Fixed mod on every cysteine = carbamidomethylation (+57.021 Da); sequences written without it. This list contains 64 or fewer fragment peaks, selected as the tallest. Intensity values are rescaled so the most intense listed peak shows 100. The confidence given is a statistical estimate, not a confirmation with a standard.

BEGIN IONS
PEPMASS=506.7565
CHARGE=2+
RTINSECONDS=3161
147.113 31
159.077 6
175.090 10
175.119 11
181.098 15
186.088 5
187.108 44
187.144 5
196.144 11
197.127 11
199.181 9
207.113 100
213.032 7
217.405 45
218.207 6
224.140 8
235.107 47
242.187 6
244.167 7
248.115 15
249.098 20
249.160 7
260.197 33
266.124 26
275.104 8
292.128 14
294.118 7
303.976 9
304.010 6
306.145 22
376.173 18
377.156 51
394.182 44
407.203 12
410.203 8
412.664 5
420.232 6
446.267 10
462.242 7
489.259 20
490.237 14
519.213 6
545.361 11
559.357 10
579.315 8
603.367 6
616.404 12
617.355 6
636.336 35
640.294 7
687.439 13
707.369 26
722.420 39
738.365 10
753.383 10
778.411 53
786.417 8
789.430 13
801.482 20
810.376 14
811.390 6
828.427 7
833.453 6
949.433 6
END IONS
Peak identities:
207.11 a2
778.41 y8
235.11 b2
636.34 y6
260.20 y2
147.11 y1
707.37 y7
306.15 b3
579.32 y5
242.19 y2-18
Possible sequences:
  AYAAGFGDLK, 99%
Molecular formula: C47H69N11O14 | Precursor mass error: -4.0 ppm | Intensity explained: 33% | Source protein: Tenascin (TNC, F1MRZ6) | Neutral mass: 1011.498 Da | Order not shown by the fragments: A1-Y2, F6-D8

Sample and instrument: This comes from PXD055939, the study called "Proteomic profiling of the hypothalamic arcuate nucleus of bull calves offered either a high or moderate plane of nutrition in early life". The sample under study is from Bos taurus. Sample details: material: hypothalamic arcuate nucleus. The protein sample was treated with trypsin for digestion. Instrument: Q Exactive HF; fragmentation: HCD.